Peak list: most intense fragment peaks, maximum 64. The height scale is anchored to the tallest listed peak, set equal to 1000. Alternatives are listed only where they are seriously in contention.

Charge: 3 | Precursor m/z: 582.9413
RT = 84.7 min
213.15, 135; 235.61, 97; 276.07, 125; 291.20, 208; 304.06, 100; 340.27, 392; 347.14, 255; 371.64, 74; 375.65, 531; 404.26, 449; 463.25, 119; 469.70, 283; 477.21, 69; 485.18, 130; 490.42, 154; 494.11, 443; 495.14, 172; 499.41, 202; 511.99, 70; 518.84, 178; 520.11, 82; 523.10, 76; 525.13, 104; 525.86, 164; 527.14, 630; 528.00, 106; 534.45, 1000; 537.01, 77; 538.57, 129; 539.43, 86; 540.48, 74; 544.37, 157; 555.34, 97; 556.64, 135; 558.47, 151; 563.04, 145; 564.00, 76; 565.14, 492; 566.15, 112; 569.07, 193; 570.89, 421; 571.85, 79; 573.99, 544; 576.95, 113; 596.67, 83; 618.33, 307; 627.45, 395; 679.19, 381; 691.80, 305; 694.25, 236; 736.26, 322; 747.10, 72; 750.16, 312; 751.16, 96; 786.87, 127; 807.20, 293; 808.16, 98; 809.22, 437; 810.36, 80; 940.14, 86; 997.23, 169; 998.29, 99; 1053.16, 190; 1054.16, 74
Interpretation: [TMT6plex]-GS[Phospho]PQAGMDLSFATR (0.99)
Mods: a TMT 6/10/11-plex tag on the N-terminus and phosphorylation on S2
Chemical formula: C68[13C]4H117N19[15N]O26PS
Mass error: +0.6 ppm
Organism: Mus musculus
Measured neutral mass: 1745.802 Da
Peaks accounted for: 276.07 [y(2)] | 347.14 [y(3)] | 494.11 [y(4)] | 694.25 [y(6)] | 809.22 [y(7)] | 997.23 [y(9)] | 499.41 [y(9)++] | 679.19 [b(4)] | 750.16 [b(5)] | 375.65 [b(5)++] | 807.20 [b(6)] | 469.70 [b(7)++] | 1053.16 [b(8)] | 527.14 [b(8)++] | 627.45 [b(10)++] | 736.26 [b(12)++] | 786.87 [b(13)++] | 477.21 [y(4)-NH3] | 618.33 [b(10)-H2O++] | 691.80 [b(11)-H2O++] | 523.10 [a(3)] | 291.20 [y(5)++ or b(4)-H3PO4++] | 534.45 [y(10)++ or b(9)-H3PO4++] | 576.95 [p-H2O+++] | 495.14 [y(4) isotope] | 751.16 [b(5) isotope] | 808.16 [b(6) isotope] | 810.36 [y(7) isotope] | 998.29 [y(9) isotope] | 1054.16 [b(8) isotope]

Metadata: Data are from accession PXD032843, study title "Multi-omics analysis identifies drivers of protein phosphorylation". Sample species: Mus musculus. Sample conditions: strain: Collaborative Cross strains (mixed in multiplex); material: liver; treatment: fasted 6 hours; extract: Fe-NTA phosphopeptide enrichment; multiplexed samples: male and female mice of 58 Collaborative Cross strains plus pooled reference. Cleavage enzyme: trypsin. Fragmentation by CID. Low-resolution MS/MS; allow 0.5 m/z on fragment masses.